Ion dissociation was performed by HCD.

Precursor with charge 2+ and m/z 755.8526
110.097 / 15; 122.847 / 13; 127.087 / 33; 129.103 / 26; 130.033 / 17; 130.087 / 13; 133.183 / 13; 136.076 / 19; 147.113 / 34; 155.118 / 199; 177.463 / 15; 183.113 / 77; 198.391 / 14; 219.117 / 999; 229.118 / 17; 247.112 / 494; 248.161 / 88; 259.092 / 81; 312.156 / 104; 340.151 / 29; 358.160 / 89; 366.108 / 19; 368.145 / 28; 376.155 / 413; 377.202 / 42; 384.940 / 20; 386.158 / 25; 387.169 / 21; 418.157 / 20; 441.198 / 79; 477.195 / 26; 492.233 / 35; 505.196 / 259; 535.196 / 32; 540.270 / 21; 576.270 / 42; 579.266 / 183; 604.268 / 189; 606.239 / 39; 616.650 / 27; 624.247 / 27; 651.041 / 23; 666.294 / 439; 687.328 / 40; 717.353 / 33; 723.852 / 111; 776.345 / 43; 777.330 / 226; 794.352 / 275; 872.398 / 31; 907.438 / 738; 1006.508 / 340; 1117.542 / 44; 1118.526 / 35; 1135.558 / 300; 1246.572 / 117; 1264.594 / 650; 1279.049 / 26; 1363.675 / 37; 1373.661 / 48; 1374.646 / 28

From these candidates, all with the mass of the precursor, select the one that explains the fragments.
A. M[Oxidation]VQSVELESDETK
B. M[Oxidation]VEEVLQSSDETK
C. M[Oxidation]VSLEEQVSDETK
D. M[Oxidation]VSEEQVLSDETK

Choice B (M[Oxidation]VEEVLQSSDETK). Matched b and y ion counts: 8 for A, 17 for B, 9 for C and 8 for D.

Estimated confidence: confident
Fragment ions: 147.113 = y1 | 248.161 = y2 | 377.202 = y3 | 492.233 = y4 | 579.266 = y5 | 666.294 = y6 | 794.352 = y7 | 907.438 = y8 | 1006.508 = y9 | 1135.558 = y10 | 1264.594 = y11 | 1363.675 = y12 | 247.112 = b2 | 376.155 = b3 | 505.196 = b4 | 604.268 = b5 | 717.353 = b6 | 129.103 = y1-H2O | 130.087 = y1-NH3 | 776.345 = y7-H2O | 777.330 = y7-NH3 | 1117.542 = y10-H2O | 1118.526 = y10-NH3 | 1246.572 = y11-H2O | 183.113 = b2-CH4SO | 312.156 = b3-CH4SO | 441.198 = b4-CH4SO | 540.270 = b5-CH4SO | 219.117 = a2 | 576.270 = a5 | 723.852 = p-CH4SO++ | 229.118 = int(VE) | 259.092 = int(EE) | 340.151 = int(VEE-H2O) | 358.160 = int(VEE) | 418.157 = int(QSSD)